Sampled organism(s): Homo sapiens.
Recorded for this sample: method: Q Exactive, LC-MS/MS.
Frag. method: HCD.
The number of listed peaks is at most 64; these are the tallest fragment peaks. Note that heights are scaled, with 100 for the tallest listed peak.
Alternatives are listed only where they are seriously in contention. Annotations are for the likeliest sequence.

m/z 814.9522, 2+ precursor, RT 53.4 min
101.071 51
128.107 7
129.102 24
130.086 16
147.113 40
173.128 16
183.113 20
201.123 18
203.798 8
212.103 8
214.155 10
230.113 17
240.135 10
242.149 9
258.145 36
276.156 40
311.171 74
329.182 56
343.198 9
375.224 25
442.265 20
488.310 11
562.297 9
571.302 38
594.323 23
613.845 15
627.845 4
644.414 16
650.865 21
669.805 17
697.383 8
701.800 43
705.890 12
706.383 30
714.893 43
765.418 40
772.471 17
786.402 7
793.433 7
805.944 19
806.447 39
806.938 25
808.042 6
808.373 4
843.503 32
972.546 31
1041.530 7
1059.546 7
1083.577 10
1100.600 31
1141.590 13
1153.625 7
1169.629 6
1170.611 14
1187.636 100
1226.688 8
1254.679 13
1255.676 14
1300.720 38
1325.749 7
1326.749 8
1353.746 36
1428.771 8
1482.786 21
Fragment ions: y1 (147.113); y2 (276.156); y3 (375.224); y4 (488.310); y5 (644.414); y6 (772.471); y7 (843.503); y8 (972.546); y9 (1100.600); y10 (1187.636); y10^2 (594.323); y11 (1300.720); y11^2 (650.865); y12 (1428.771); y12^2 (714.893); y13^2 (765.418); b2 (201.123); b3 (329.182); b4 (442.265); b7 (786.402); b10 (1141.590); b10^2 (571.302); b11 (1254.679); b11^2 (627.845); b12 (1353.746); b13 (1482.786); y1-H2O (129.102); y1-NH3 (130.086); y2-H2O (258.145); y9-NH3 (1083.577); y10-H2O (1169.629); y10-NH3 (1170.611); y12-H2O^2 (705.890); y12-NH3^2 (706.383); b2-H2O (183.113); b3-H2O (311.171); b10-H2O^2 (562.297); a2 (173.128); a11 (1226.688); a12 (1325.749); precursor-H2O^2 (805.944); precursor-NH3^2 (806.447); int TQ-H2O (212.103); int QL-CO (214.155); int TQ (230.113); int QL (242.149); int TQL (343.198); Imm-Q (101.071); b11 isotope (1255.676); a12 isotope (1326.749)
Interpretation: VTQLSQEAQRIVEK
Confidence: near certain
Precursor error: +0.3 ppm; Explained intensity: 88%; Organism: Homo sapiens; Neutral mass: 1627.890 Da; Order not fixed by the main ion series: none